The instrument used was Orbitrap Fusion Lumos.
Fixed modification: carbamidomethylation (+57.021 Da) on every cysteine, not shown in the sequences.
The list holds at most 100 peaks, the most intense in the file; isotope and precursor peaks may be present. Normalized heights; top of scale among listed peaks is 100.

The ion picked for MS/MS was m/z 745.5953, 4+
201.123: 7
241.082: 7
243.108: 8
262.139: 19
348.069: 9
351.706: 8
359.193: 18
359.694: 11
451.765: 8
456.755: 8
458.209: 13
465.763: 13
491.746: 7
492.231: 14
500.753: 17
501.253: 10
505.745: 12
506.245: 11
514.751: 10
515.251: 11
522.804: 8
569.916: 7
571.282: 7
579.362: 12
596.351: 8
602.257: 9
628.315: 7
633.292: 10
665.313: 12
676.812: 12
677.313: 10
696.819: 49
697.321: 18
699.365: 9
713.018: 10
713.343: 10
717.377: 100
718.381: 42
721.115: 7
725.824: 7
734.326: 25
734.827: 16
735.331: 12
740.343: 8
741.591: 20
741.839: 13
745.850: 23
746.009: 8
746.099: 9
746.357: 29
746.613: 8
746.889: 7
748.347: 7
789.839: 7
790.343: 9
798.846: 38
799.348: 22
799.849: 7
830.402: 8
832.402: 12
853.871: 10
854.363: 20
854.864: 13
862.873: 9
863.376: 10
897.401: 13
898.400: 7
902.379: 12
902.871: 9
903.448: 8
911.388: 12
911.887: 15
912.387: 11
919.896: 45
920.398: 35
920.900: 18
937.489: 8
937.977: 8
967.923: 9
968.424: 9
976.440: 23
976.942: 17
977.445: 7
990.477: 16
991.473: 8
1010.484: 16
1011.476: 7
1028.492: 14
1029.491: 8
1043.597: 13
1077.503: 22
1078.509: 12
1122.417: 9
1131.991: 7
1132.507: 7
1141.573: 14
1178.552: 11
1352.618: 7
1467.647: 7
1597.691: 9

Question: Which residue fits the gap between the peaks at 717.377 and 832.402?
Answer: For a gap of 115.025, the match is aspartate (D), with residue mass 115.027.

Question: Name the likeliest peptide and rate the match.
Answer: RKGS(ph)GVYSLLNQEDSSTSSADPKTEDK
Conf.: very high

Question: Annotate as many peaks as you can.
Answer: int. SL 201.123 | int. NQ 243.108 | y2 262.139 | y6(2+) 359.193 | y6(2+) M+1 359.694 | b8(2+) 458.209 | b9-H3PO4(2+) 465.763 | y4 492.231 | b9-H2O(2+) 505.745 | b9-H2O(2+) M+1 506.245 | b9(2+) 514.751 | b9(2+) M+1 515.251 | b11(2+) 628.315 | y12(2+) 633.292 | b6 665.313 | y13(2+) 676.812 | y13(2+) M+1 677.313 | y6-H2O 699.365 | y6 717.377 | y6 M+1 718.381 | y14(2+) 734.326 | y14(2+) M+1 734.827 | y14(2+) M+2 735.331 | b13-NH3(2+) 748.347 | y15-H2O(2+) 789.839 | y15-NH3(2+) 790.343 | y15(2+) 798.846 | y15(2+) M+1 799.348 | y15(2+) M+2 799.849 | y7 832.402 | y16-H2O(2+) 853.871 | y16-NH3(2+) 854.363 | y16-NH3(2+) M+1 854.864 | y16(2+) 862.873 | y16(2+) M+1 863.376 | b8-H2O 897.401 | b8-H2O M+1 898.400 | y8 903.448 | y17-NH3(2+) 911.388 | y17-NH3(2+) M+1 911.887 | y17-NH3(2+) M+2 912.387 | y17(2+) 919.896 | y17(2+) M+1 920.398 | y17(2+) M+2 920.900 | y18-NH3(2+) 967.923 | y18-NH3(2+) M+1 968.424 | y18(2+) 976.440 | y18(2+) M+1 976.942 | y18(2+) M+2 977.445 | y9 990.477 | y9 M+1 991.473 | b9-H2O 1010.484 | b9-H2O M+1 1011.476 | b9 1028.492 | b9 M+1 1029.491 | b10-H3PO4 1043.597 | y10 1077.503 | y10 M+1 1078.509 | b21(2+) 1131.991 | b21(2+) M+1 1132.507 | b10 1141.573 | y11 1178.552 | y13 1352.618 | y14 1467.647